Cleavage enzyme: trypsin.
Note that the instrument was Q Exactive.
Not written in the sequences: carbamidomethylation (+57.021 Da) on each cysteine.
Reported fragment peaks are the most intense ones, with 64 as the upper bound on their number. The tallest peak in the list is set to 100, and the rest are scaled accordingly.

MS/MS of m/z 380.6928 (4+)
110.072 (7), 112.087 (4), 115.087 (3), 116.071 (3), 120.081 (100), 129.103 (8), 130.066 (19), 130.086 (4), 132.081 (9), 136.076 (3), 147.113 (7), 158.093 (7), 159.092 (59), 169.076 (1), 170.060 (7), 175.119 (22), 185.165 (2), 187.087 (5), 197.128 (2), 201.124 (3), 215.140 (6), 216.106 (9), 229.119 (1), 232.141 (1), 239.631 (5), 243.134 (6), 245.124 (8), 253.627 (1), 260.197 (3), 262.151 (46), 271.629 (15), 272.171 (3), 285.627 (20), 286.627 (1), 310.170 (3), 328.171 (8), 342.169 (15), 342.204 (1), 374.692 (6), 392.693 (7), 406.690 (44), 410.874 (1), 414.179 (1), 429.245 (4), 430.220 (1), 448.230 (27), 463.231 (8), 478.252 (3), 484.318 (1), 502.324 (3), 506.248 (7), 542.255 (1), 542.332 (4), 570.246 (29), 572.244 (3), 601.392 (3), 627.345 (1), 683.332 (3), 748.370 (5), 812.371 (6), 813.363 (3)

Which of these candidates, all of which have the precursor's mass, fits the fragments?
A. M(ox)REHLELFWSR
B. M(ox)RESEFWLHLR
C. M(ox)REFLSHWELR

M(ox)REHLELFWSR, choice A. Matched ions (b and y): 10 for A, 1 for B and 1 for C.

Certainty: very high, 99%
Peaks accounted for:
110.072 → immonium H
112.087 → immonium R-NH3
120.081 → immonium F
158.093 → y1-NH3
159.092 → immonium W
175.119 → y1
215.140 → internal-LE-CO
216.106 → y3-NH3++
243.134 → internal-LE
245.124 → y2-NH3
262.151 → y2
285.627 → b4++
342.169 → b5++
406.690 → b6++
430.220 → y3-H2O
448.230 → y3
463.231 → b7++
506.248 → b4-CH4SO
542.255 → a4
570.246 → b4
683.332 → b5
748.370 → b6-CH4SO
812.371 → b6